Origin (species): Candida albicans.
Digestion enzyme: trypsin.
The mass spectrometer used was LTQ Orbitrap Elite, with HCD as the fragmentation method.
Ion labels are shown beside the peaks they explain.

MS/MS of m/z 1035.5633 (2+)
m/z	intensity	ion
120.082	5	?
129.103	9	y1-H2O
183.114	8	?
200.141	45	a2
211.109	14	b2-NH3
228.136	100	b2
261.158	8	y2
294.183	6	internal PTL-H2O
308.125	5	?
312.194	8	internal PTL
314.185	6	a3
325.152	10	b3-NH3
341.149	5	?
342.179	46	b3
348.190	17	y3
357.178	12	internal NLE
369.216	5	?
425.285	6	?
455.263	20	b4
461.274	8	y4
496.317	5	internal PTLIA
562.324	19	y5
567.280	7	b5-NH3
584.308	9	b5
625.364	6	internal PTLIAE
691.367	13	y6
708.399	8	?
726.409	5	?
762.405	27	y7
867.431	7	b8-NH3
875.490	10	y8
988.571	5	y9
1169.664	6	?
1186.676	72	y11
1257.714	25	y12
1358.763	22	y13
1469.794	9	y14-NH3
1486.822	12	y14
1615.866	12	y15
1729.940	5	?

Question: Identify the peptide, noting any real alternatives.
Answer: {"NLNLEQTAPTLIAETLSNK": "firm, 99%"}

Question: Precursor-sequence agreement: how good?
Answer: The deviation from the calculated m/z of 1035.5575 is +5.6 ppm.